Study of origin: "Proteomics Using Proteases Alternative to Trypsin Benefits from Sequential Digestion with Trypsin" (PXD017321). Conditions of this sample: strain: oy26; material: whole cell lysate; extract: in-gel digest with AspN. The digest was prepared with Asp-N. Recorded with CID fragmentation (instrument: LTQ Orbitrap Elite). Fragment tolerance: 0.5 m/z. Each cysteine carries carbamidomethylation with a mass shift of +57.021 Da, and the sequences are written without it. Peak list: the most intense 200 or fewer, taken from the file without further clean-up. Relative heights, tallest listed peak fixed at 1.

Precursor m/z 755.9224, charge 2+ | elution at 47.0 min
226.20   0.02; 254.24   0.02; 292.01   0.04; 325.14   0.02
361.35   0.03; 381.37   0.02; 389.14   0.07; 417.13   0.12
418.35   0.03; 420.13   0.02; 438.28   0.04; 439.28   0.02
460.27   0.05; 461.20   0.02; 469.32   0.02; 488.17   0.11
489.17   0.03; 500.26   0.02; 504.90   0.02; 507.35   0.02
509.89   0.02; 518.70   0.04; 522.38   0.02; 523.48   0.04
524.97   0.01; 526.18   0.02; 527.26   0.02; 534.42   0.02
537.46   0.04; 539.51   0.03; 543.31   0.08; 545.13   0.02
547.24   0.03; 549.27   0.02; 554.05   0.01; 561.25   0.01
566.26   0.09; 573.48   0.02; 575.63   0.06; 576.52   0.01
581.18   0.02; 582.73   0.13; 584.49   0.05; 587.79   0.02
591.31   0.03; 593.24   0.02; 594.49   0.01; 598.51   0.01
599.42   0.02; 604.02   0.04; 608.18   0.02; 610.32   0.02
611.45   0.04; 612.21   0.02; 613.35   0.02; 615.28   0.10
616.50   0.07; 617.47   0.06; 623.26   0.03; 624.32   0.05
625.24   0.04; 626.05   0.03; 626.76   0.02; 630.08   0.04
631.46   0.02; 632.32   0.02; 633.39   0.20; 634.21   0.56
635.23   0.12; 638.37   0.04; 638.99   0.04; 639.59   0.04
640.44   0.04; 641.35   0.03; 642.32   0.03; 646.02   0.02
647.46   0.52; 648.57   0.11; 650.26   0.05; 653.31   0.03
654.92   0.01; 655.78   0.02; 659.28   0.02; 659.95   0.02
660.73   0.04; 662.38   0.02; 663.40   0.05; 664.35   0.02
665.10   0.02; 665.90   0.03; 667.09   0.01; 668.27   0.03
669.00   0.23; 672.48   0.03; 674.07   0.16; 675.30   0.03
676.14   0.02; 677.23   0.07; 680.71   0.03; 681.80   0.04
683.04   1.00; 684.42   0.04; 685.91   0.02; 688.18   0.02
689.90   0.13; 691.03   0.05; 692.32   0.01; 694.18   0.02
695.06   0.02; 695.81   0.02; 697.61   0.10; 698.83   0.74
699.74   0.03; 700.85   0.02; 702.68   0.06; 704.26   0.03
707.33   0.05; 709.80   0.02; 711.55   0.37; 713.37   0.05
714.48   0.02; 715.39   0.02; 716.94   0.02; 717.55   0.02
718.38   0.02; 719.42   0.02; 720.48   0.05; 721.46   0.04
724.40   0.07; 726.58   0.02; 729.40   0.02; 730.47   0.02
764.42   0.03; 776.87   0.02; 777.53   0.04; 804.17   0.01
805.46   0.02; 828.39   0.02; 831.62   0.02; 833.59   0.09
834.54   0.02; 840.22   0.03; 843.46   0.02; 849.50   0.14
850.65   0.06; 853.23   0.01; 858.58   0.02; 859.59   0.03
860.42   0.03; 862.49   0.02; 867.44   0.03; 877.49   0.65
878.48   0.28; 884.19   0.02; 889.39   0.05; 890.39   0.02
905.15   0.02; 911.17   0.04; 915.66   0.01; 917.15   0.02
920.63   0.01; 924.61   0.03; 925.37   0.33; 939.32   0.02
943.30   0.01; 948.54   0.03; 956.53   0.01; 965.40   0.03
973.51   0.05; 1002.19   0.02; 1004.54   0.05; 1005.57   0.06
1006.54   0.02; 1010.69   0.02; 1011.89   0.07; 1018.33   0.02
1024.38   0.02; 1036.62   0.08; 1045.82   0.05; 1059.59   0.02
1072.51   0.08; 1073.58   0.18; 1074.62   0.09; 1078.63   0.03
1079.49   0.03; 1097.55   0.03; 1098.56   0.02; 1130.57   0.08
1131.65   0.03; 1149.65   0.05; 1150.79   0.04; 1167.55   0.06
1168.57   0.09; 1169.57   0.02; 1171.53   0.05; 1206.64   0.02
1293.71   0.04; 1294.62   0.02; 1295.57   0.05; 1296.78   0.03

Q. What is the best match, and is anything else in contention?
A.
1. SKKYRTIPVGYAGA [0.99]

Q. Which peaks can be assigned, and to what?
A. 438.28 is y5, 507.35 is b4, 634.21 is y7, 635.23 is y7 13C, 647.46 is b11 2+, 663.40 is b5, 664.35 is b5 13C, 683.04 is b12 2+, 711.55 is b13 2+, 764.42 is b6, 849.50 is a7, 877.49 is b7, 878.48 is b7 13C, 1004.54 is y10, 1073.58 is b9, 1074.62 is b9 13C, 1130.57 is b10, 1131.65 is b10 13C, 1167.55 is y11, 1293.71 is b11, 1294.62 is b11 13C, 1295.57 is y12

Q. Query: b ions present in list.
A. b4, b5, b6, b7, b9, b10, b11, b12 and b13.